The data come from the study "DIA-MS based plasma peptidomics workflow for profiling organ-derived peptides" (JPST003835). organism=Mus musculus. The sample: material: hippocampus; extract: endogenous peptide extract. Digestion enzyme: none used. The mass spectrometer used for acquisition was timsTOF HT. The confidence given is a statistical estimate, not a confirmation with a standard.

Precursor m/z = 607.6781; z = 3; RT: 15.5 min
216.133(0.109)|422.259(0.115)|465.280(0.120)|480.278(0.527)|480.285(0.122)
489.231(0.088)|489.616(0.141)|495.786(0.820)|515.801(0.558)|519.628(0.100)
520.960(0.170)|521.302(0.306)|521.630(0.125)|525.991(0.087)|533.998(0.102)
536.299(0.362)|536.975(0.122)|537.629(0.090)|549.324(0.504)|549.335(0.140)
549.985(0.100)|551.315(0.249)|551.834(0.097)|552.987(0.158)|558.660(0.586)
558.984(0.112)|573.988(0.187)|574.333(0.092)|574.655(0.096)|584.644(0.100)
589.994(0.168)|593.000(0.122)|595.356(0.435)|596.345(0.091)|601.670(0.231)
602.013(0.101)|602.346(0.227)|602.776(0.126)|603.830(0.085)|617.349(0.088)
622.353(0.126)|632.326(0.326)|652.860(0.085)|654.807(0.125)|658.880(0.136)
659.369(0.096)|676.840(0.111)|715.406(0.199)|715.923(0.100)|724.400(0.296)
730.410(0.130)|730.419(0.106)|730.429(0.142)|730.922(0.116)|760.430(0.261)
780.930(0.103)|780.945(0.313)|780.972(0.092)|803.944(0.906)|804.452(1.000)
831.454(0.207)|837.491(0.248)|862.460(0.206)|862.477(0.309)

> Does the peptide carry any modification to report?
Nope.

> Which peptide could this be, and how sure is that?
  TLSKSDAKKAASKMLLE [0.99]

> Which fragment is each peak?
216.133 -> int(SK), 480.278 -> b9 2+, 495.786 -> y9 2+, 515.801 -> b10 2+, 536.299 -> y15 3+, 551.315 -> b11 2+, 595.356 -> y11 2+, 601.670 -> parent-H2O 3+, 632.326 -> b6, 652.860 -> y12 2+, 658.880 -> b13 2+, 715.406 -> b14-H2O 2+, 724.400 -> b14 2+, 760.430 -> y14 2+, 780.945 -> b15 2+, 803.944 -> y15 2+, 804.452 -> y15 2+ M+1, 831.454 -> b8, 837.491 -> b16 2+, 862.477 -> y8